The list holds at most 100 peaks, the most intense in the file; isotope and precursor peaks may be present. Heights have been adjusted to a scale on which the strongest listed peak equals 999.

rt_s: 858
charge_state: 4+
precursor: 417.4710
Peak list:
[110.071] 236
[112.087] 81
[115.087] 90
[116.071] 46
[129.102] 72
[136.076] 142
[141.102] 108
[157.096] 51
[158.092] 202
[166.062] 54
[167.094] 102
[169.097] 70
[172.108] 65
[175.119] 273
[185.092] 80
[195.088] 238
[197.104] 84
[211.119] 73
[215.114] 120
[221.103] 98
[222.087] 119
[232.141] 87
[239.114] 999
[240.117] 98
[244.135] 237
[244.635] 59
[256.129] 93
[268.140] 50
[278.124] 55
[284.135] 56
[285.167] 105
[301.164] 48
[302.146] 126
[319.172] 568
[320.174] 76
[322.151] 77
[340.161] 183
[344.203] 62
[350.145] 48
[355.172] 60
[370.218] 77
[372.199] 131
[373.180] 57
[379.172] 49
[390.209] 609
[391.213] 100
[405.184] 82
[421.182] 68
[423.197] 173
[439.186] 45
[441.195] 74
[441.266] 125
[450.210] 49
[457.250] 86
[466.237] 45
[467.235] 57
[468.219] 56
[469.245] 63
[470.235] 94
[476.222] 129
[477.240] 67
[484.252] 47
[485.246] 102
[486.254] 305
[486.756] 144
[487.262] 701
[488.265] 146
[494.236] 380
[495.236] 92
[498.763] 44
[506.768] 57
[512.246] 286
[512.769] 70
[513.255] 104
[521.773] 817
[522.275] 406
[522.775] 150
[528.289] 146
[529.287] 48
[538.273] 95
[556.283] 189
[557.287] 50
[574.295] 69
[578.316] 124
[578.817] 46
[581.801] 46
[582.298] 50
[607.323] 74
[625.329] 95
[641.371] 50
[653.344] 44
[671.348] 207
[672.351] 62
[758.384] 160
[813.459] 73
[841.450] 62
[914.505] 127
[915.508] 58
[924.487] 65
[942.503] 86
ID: THTTALAGRSPSPASGR
Assignment confidence: near certain
Not ruled out: none in contention
Modifications: none; Formula: C68H115N25O24; Mass error: +0.1 ppm; Precursor neutral mass: 1665.855 Da; Residues whose order the peaks leave open: T1-H2, T4-A5, G8-R9
Marked peaks: Imm-H (110.071) | Imm-R-17 (112.087) | internal-PA-28 (141.102) | internal-SP-28 (157.096) | y1-17 (158.092) | internal-PA (169.097) | y1 (175.119) | internal-SP (185.092) | a2 (211.119) | y2-17 (215.114) | b2-18 (221.103) | y2 (232.141) | b2 (239.114) | b2 13C (240.117) | y5^2 (244.135) | y5^2 13C (244.635) | internal-SPA (256.129) | internal-AGR (285.167) | y3-18 (301.164) | y3-17 (302.146) | y3 (319.172) | y3 13C (320.174) | b3-18 (322.151) | b3 (340.161) | y4-18 (372.199) | y4-17 (373.180) | y4 (390.209) | y4 13C (391.213) | b4-18 (423.197) | y5-17 (470.235) | a5 (484.252) | y10^2 (486.254) | y10^2 13C (486.756) | y5 (487.262) | y5 13C (488.265) | b5-18 (494.236) | b5-18 13C (495.236) | b10^2 (498.763) | b5 (512.246) | y11-18^2 (512.769) | y11^2 (521.773) | y11^2 13C (522.275) | y11^2 13C2 (522.775) | y6-18 (556.283) | y6-18 13C (557.287) | y6 (574.295) | y12^2 (578.316) | y12^2 13C (578.817) | b12-18^2 (581.801) | b12-17^2 (582.298) | b6-18 (607.323) | b6 (625.329) | y7-18 (653.344) | y7 (671.348) | y7 13C (672.351) | y8 (758.384)

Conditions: Sample conditions: run type: standard. Tandem mass spectra were obtained by HCD. These are synthetic peptides, not a digest.